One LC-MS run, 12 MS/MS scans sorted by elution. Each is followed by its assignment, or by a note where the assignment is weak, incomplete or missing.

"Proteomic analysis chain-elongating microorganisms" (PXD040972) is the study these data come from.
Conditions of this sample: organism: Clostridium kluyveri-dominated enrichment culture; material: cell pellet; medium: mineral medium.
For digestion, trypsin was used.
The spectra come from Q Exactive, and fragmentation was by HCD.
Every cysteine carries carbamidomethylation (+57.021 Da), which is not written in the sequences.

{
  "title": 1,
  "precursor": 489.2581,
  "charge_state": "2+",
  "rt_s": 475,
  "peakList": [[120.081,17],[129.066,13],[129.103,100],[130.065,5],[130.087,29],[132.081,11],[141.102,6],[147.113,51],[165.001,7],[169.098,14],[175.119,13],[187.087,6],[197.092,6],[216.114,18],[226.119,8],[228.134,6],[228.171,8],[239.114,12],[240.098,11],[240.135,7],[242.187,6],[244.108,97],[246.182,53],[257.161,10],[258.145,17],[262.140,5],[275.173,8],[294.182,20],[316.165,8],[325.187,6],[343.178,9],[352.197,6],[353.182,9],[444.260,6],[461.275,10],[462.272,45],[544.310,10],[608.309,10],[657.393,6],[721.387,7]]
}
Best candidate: QQIM(+15.99)SVQK
P(correct): 0.99
Assignments:
m/z 147.113: y1
m/z 275.173: y2
m/z 461.275: y4
m/z 608.309: y5
m/z 721.387: y6
m/z 129.103: y1-18
m/z 130.087: y1-17
m/z 257.161: y2-18
m/z 258.145: y2-17
m/z 544.310: y5-64
m/z 657.393: y6-64
m/z 239.114: b2-18
m/z 240.098: b2-17
m/z 352.197: b3-18
m/z 353.182: b3-17

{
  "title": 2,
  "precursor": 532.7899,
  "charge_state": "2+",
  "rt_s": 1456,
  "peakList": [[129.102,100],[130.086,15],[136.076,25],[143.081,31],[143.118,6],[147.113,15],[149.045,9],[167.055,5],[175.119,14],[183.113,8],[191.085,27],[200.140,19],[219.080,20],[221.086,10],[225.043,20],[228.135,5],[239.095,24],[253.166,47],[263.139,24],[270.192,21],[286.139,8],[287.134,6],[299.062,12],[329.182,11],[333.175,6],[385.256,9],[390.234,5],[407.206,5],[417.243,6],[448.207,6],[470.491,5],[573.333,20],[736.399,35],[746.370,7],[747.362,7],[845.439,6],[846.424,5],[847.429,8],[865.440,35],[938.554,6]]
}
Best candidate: AKEYGVLER
P(correct): 0.90
Assignments:
m/z 175.119: y1
m/z 417.243: y3
m/z 573.333: y5
m/z 736.399: y6
m/z 865.440: y7
m/z 200.140: b2
m/z 329.182: b3
m/z 287.134: y2-17
m/z 847.429: y7-18
m/z 183.113: b2-17
m/z 136.076: imm(Y)

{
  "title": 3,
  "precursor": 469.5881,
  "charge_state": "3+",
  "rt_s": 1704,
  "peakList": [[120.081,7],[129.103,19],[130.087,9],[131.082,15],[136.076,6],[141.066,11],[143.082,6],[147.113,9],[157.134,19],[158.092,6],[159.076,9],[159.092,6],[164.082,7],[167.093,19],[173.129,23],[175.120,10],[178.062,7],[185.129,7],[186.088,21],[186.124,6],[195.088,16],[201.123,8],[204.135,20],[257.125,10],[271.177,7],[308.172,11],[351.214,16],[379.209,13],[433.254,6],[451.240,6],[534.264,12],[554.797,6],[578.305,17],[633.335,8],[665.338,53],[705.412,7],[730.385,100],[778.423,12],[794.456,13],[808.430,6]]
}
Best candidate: GAGLIQAYSRTNR
P(correct): 0.65
Assignments:
m/z 175.120: y1
m/z 633.335: y5
m/z 554.797: y9^2
m/z 186.088: b3
m/z 308.172: y5-18^2
m/z 158.092: a3
m/z 136.076: imm(Y)

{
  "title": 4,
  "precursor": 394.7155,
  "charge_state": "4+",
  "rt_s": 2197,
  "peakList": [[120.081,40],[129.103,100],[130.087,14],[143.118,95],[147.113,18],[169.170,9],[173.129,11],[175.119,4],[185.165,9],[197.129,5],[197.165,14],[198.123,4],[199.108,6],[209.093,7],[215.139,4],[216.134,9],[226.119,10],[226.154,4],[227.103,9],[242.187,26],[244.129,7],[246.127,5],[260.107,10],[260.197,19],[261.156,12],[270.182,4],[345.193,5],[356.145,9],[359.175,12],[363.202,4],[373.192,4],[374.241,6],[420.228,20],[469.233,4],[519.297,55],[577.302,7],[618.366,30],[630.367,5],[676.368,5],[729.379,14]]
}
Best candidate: SKFNEIKPEELNK
P(correct): 0.99
Assignments:
m/z 147.113: y1
m/z 261.156: y2
m/z 374.241: y3
m/z 729.379: y6
m/z 216.134: b2
m/z 363.202: b3
m/z 129.103: y1-18
m/z 130.087: y1-17
m/z 244.129: y2-17
m/z 198.123: b2-18
m/z 199.108: b2-17
m/z 345.193: b3-18
m/z 356.145: int PEE
m/z 469.233: int PEEL
m/z 120.081: imm(F)

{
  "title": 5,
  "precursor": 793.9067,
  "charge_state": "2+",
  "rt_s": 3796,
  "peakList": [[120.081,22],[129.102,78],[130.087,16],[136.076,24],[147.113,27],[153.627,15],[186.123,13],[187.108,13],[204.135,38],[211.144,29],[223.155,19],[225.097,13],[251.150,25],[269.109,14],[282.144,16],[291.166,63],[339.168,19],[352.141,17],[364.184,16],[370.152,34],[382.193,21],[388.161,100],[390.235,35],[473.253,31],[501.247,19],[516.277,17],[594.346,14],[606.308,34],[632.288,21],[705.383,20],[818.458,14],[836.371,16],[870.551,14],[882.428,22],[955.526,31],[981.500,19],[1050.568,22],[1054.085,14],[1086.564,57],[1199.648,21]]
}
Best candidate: YSHIMHLVSEVSGK
P(correct): 0.99
Assignments:
m/z 147.113: y1
m/z 204.135: y2
m/z 291.166: y3
m/z 390.235: y4
m/z 606.308: y6
m/z 705.383: y7
m/z 818.458: y8
m/z 955.526: y9
m/z 1086.564: y10
m/z 1199.648: y11
m/z 388.161: b3
m/z 501.247: b4
m/z 632.288: b5
m/z 882.428: b7
m/z 981.500: b8
m/z 129.102: y1-18
m/z 130.087: y1-17
m/z 186.123: y2-18
m/z 187.108: y2-17
m/z 370.152: b3-18
m/z 473.253: a4
m/z 223.155: int HI-28
m/z 225.097: int SH
m/z 251.150: int HI
m/z 269.109: int MH
m/z 382.193: int HIM
m/z 136.076: imm(Y)

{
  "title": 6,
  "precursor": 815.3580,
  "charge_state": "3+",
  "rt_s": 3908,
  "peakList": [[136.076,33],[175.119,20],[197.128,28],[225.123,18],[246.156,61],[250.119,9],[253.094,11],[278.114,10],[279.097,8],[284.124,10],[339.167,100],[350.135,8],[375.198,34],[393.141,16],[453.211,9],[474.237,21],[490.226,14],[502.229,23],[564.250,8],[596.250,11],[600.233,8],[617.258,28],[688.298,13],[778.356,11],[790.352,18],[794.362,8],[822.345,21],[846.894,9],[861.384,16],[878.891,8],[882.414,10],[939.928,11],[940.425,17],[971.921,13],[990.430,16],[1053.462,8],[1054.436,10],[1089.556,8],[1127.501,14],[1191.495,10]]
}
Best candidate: (-17.03)-QLNYDAIHDTVHEM(+15.99)CKDEAR
P(correct): 0.99
Assignments:
m/z 175.119: y1
m/z 246.156: y2
m/z 375.198: y3
m/z 490.226: y4
m/z 778.356: y6
m/z 1054.436: y8
m/z 1191.495: y9
m/z 596.250: y9^2
m/z 822.345: y13^2
m/z 878.891: y14^2
m/z 971.921: y16^2
m/z 225.123: b2
m/z 339.167: b3
m/z 502.229: b4
m/z 617.258: b5
m/z 688.298: b6
m/z 1053.462: b9
m/z 861.384: y7-64
m/z 990.430: y8-64
m/z 564.250: y9-64^2
m/z 790.352: y13-64^2
m/z 846.894: y14-64^2
m/z 939.928: y16-64^2
m/z 600.233: b5-17
m/z 197.128: a2
m/z 474.237: a4
m/z 250.119: int NY-28
m/z 253.094: int HD
m/z 278.114: int NY
m/z 279.097: int YD
m/z 350.135: int YDA
m/z 393.141: int NYD
m/z 453.211: int HDTV
m/z 136.076: imm(Y)
m/z 940.425: y16-64^2 isotope

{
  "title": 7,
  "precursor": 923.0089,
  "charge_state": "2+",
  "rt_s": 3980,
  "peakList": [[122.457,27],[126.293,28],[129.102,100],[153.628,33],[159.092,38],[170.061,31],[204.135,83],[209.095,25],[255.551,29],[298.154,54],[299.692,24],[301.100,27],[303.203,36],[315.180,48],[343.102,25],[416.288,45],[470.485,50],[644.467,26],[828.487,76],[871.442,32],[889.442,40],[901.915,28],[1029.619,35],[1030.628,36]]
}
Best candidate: WKEGSSTLKPSLDLVGK
P(correct): 0.90
Assignments:
m/z 204.135: y2
m/z 303.203: y3
m/z 416.288: y4
m/z 828.487: y8
m/z 315.180: b2
m/z 889.442: b8
m/z 129.102: y1-18
m/z 298.154: b2-17
m/z 871.442: b8-18
m/z 159.092: imm(W)

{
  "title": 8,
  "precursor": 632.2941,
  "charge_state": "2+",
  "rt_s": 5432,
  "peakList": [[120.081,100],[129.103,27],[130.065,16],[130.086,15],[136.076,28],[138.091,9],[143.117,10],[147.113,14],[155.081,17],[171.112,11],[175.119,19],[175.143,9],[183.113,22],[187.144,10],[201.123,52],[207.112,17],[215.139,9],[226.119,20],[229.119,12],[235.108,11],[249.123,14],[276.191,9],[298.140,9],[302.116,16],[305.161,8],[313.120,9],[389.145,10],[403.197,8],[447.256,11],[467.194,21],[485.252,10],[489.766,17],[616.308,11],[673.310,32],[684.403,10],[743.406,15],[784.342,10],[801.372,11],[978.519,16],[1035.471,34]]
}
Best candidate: EVSFQGMYFR
P(correct): 0.90
Assignments:
m/z 175.119: y1
m/z 485.252: y3
m/z 673.310: y5
m/z 801.372: y6
m/z 1035.471: y8
m/z 229.119: b2
m/z 305.161: y2-17
m/z 784.342: y6-17
m/z 298.140: b3-18
m/z 201.123: a2
m/z 207.112: int SF-28
m/z 235.108: int SF
m/z 120.081: imm(F)
m/z 136.076: imm(Y)

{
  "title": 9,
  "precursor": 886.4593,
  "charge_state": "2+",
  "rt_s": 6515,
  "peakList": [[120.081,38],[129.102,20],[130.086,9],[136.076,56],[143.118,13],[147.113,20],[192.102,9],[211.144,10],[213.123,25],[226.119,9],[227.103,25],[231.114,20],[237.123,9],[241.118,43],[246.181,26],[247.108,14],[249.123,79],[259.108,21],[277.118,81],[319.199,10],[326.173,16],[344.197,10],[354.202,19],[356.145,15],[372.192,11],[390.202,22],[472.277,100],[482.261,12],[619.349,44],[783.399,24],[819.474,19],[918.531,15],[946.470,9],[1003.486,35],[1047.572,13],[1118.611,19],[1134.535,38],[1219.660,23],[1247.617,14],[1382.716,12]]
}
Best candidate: EFIYTAEVTVFPEVK
P(correct): 0.99
Assignments:
m/z 147.113: y1
m/z 246.181: y2
m/z 472.277: y4
m/z 619.349: y5
m/z 918.531: y8
m/z 1047.572: y9
m/z 1118.611: y10
m/z 1219.660: y11
m/z 1382.716: y12
m/z 277.118: b2
m/z 390.202: b3
m/z 129.102: y1-18
m/z 130.086: y1-17
m/z 259.108: b2-18
m/z 372.192: b3-18
m/z 249.123: a2
m/z 227.103: int PE
m/z 326.173: int PEV
m/z 344.197: int VFP
m/z 120.081: imm(F)
m/z 136.076: imm(Y)

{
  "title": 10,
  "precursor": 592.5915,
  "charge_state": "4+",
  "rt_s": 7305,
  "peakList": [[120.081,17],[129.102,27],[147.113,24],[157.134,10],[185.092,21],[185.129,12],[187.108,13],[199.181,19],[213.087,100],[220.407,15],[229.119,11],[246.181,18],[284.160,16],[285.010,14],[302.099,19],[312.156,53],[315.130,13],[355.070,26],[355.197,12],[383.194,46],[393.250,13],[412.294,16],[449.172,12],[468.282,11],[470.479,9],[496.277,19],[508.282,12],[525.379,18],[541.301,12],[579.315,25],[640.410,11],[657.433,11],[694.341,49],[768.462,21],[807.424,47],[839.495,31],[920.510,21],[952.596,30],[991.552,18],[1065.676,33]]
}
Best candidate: KVALIDQALIPDVAILDADFVK
P(correct): 0.99
Assignments:
m/z 147.113: y1
m/z 246.181: y2
m/z 393.250: y3
m/z 508.282: y4
m/z 579.315: y5
m/z 694.341: y6
m/z 807.424: y7
m/z 920.510: y8
m/z 991.552: y9
m/z 496.277: y9^2
m/z 412.294: b4
m/z 525.379: b5
m/z 640.410: b6
m/z 768.462: b7
m/z 839.495: b8
m/z 952.596: b9
m/z 1065.676: b10
m/z 129.102: y1-18
m/z 468.282: b9-17^2
m/z 157.134: int AL-28
m/z 185.092: int PD-28
m/z 185.129: int AL
m/z 213.087: int PD
m/z 229.119: int ID
m/z 302.099: int DAD
m/z 312.156: int PDV
m/z 315.130: int DQA
m/z 383.194: int PDVA
m/z 120.081: imm(F)

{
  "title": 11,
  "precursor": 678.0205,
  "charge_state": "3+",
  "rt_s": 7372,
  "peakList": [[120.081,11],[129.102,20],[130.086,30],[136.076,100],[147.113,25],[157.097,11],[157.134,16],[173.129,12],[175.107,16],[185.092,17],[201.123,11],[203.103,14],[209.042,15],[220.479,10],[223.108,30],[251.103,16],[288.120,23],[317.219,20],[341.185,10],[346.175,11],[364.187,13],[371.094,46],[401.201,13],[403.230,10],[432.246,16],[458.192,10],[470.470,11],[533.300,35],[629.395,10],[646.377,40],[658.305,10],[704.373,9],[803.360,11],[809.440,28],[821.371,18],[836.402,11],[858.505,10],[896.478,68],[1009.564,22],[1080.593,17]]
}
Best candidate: TTEGSISYLALSYLTDAVK
P(correct): 0.99
Assignments:
m/z 147.113: y1
m/z 317.219: y3
m/z 432.246: y4
m/z 533.300: y5
m/z 646.377: y6
m/z 809.440: y7
m/z 896.478: y8
m/z 1009.564: y9
m/z 1080.593: y10
m/z 203.103: b2
m/z 129.102: y1-18
m/z 130.086: y1-17
m/z 185.092: b2-18
m/z 458.192: b5-18
m/z 658.305: b7-18
m/z 821.371: b8-18
m/z 175.107: a2
m/z 173.129: int SI-28
m/z 201.123: int SI
m/z 223.108: int SY-28
m/z 251.103: int SY
m/z 288.120: int TEG
m/z 346.175: int ISY-18
m/z 364.187: int ISY
m/z 401.201: int LTDA
m/z 136.076: imm(Y)

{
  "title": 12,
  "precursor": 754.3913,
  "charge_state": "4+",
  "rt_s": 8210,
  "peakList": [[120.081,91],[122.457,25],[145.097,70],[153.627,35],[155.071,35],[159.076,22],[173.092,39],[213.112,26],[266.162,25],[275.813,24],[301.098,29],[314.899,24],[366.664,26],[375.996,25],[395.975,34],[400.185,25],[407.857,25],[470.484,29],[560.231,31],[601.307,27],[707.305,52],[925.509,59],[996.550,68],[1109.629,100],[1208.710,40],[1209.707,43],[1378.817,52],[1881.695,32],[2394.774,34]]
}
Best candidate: TAPTMTEFVGTAGGDTVGLVIANVDSLLHK
P(correct): 0.60
Assignments:
m/z 925.509: y8
m/z 996.550: y9
m/z 1109.629: y10
m/z 1208.710: y11
m/z 1378.817: y13
m/z 173.092: b2
m/z 266.162: y2-18
m/z 145.097: a2
m/z 159.076: int GT
m/z 400.185: int ANVD
m/z 707.305: int PTMTEF
m/z 120.081: imm(F)
m/z 1209.707: y11 isotope